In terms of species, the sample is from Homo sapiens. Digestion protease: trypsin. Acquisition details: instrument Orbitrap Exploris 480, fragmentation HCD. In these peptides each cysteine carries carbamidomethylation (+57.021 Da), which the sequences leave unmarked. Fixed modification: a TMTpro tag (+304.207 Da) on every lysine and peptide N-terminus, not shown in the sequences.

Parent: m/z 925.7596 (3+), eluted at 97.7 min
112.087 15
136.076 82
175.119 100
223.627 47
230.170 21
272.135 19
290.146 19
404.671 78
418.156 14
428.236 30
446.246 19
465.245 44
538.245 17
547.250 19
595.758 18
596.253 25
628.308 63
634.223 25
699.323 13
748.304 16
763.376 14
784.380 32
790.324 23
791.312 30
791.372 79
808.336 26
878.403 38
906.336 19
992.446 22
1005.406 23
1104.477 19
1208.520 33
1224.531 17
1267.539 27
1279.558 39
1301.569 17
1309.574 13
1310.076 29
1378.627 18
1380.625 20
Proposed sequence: CYYSNTDAVIYVVDSCDRDR
Certainty: 0.99
Elemental formula: C111[13C]7H180N30[15N]2O41S2 | Bond coverage: 12 of 19 | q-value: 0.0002 | Protein's organism: Homo sapiens | Observed mass: 2774.257 Da | Stretches of unproven order: T6-D7, I10-D14, S15-D17
Assigned peaks: R-NH3 immonium 112.087; Y immonium 136.076; y(1)+ 175.119; y(3)++ 223.627; y(2)-H2O+ 272.135; y(2)+ 290.146; y(6)++ 404.671; internal SNTD 418.156; y(3)-H2O+ 428.236; y(3)+ 446.246; b(1)+ 465.245; b(2)+ 628.308; y(11)++ 699.323; a(3)+ 763.376; y(13)++ 784.380; y(6)-H2O+ 790.324; y(6)-NH3+ 791.312; b(3)+ 791.372; y(6)+ 808.336; b(4)+ 878.403; y(7)-NH3+ 906.336; b(5)+ 992.446; y(8)-NH3+ 1005.406; y(9)-NH3+ 1104.477; b(7)+ 1208.520; y(10)-NH3+ 1267.539; b(8)+ 1279.558; b(9)+ 1378.627; y(11)-NH3+ 1380.625